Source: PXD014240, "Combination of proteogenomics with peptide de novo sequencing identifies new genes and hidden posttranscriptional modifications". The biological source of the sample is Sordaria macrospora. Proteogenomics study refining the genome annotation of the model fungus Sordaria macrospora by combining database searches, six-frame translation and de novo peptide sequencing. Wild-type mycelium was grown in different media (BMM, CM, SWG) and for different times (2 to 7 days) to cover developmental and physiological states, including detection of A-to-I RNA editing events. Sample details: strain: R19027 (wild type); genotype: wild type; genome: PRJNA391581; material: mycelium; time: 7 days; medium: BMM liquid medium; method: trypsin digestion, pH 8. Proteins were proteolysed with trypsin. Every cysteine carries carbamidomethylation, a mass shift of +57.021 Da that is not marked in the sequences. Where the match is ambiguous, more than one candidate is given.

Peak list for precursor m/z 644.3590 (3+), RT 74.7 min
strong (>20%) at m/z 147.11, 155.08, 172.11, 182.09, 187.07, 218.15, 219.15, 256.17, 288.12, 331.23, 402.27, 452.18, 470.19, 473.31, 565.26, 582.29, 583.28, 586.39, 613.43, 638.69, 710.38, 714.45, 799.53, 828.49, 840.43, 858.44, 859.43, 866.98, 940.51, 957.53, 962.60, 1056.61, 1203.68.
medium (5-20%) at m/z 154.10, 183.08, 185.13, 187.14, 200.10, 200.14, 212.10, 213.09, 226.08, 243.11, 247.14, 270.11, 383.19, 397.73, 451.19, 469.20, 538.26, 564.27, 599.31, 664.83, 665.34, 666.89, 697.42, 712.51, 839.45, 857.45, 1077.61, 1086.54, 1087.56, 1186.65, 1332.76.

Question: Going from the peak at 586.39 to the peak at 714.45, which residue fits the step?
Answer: gap=128.06; residue=glutamine (Q); residue mass=128.06

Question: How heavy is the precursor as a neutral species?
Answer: 1930.055 Da, found by subtracting 1.00728 from the m/z and multiplying the difference by 3.

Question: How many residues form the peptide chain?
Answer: 18 residues in total.

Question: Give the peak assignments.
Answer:
ion	m/z
y1	147.11
y2	218.15
y3	331.23
y4	402.27
y5	473.31
y6	586.39
y7	714.45
y8	828.49
y9	957.53
y10	1056.61
y11	1203.68
b2	200.10
y2-H2O	200.14
y7-NH3	697.42
y9-NH3	940.51
y11-NH3	1186.65
b2-H2O	182.09
b2-NH3	183.08
b5-H2O	469.20
b5-NH3	470.19
b6-H2O	582.29
b6-NH3	583.28
b7-H2O	710.38
b8-NH3	858.44
b10-NH3	1086.54
b12-NH3++	664.83
a2	172.11
prec-NH3+++	638.69
internal LA	185.13
internal GE	187.07
internal FV-CO	219.15
internal NQ	243.11
internal FV	247.14
internal LAA	256.17
internal GET-H2O	270.11
internal GET	288.12

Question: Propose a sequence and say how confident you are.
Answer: QAGETIKFVENQLAALAK (confident, 99%)

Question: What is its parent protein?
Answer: Triosephosphate isomerase (SMACR_02004, A0A8S8ZJU5), residues 135 to 152.